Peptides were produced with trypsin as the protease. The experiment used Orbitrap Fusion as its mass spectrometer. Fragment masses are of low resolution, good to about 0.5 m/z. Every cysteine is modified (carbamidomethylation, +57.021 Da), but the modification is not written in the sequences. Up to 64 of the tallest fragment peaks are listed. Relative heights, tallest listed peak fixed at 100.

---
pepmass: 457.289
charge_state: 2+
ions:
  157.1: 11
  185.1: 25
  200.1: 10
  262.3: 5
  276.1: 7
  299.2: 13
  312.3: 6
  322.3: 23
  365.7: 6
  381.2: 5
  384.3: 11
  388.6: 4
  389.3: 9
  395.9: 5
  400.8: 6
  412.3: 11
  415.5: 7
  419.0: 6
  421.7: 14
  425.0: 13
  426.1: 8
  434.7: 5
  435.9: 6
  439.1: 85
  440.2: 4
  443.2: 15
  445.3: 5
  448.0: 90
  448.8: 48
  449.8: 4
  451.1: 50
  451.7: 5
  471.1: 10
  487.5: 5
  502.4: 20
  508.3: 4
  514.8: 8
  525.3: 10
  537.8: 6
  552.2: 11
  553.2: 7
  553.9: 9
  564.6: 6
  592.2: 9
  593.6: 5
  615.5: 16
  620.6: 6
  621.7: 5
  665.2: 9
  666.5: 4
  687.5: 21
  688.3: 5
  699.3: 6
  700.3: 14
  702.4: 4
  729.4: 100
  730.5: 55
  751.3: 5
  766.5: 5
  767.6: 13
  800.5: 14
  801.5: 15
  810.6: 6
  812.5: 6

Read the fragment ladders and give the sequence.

The 2+ precursor at m/z 457.289 corresponds to a neutral mass of 912.563 Da.

From a start of water plus a proton (19.018), the y ions read from the C-terminal end:
y2 276.1: +257.1 = a gap that could be A + W, or C(+57.02) + P, or E + K/Q, or R + T
y3 389.3: +113.2 = L/I
y4 502.4: +113.1 = L/I
y5 615.5: +113.1 = L/I
y6 729.4: +113.9 = N
y7 800.5: +71.1 = A
Difference between MH+ and the last y ion: 113.1 = L/I

From a start of one proton (1.007), the b ions read from the N-terminal end:
b2 185.1: +184.1 = a gap that could be A + L/I, or P + S
b3 299.2: +114.1 = N
b4 412.3: +113.1 = L/I
b5 525.3: +113.0 = L/I
b7 767.6: +242.3 = a gap that could be E + L/I, or K/Q + N
The last b ion falls 128.0 short of MH+ minus water, which corresponds to K/Q

The complement of y 276.1 lies 129.1 from b 767.6: E

The peptide assignment is LANLLIEK, for which the calculated mass is 912.564 Da. Telling L from I or K from Q takes more than these masses.

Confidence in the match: 0.99
Assigned peaks: {"157.1": "a2", "185.1": "b2", "276.1": "y2", "299.2": "b3", "384.3": "a4", "389.3": "y3", "400.8": "y7(2+)", "412.3": "b4", "448.0": "p-18(2+)", "502.4": "y4", "508.3": "b5-17", "525.3": "b5", "615.5": "y5", "729.4": "y6", "730.5": "y6 iso1", "767.6": "b7", "800.5": "y7"}